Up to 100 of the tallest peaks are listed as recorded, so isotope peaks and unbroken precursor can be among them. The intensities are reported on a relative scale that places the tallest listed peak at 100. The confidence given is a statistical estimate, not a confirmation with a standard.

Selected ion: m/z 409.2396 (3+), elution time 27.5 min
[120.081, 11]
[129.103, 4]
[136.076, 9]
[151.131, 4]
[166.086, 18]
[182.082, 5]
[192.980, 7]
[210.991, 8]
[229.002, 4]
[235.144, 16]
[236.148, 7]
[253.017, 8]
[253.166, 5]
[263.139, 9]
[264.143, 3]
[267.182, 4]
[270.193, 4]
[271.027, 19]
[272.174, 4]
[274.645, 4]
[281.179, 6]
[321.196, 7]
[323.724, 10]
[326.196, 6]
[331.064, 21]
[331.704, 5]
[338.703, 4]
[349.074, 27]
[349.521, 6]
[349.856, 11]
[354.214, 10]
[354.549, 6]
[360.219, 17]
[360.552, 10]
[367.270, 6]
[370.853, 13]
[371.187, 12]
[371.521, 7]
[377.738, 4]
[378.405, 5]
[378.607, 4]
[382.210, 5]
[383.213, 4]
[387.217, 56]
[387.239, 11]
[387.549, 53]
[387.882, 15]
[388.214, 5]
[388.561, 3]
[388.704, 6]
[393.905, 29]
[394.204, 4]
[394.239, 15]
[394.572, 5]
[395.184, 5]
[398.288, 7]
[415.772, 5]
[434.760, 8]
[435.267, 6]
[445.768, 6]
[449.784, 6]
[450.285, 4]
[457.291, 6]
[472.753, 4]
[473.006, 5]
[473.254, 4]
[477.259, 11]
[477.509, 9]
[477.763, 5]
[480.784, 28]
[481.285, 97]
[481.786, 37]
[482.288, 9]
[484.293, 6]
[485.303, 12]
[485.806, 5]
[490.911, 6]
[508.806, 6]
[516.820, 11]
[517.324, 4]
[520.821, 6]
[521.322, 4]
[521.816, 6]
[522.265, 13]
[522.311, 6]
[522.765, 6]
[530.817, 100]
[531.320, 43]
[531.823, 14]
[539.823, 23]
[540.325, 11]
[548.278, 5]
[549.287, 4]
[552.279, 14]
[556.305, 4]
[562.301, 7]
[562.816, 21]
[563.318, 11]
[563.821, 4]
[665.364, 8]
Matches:
* LRKYIRTEF 0.99
Elemental formula: C57H92N16O14 | Explained intensity: 22% | Protein's organism: Homo sapiens | Neutral mass: 1224.697 Da
Ions assigned:
Imm-F: 120.081
Imm-Y: 136.076
y1: 166.086
b2-NH3: 253.166
b2: 270.193
b4-H2O++: 272.174
b4++: 281.179
b3: 398.288
b6++: 415.772
b7-H2O++: 457.291
b8-H2O++: 521.816
b8++: 530.817
b8++ 13C: 531.320
b8++ 13C2: 531.823
y4: 552.279
y5: 665.364

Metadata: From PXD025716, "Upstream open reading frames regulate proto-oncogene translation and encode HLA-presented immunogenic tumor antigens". Sample: Homo sapiens. Sample details: material: CD34-enriched hematopoietic progenitor cells from mobilized blood; clinical group: benign (no hematological malignancy); extract: HLA class I peptides (W6/32 immunoaffinity); method: nano-LC-MS/MS, Orbitrap Fusion Lumos, CID, positive. Enzyme field: none; sample not digested. Precursor fragmentation: CID.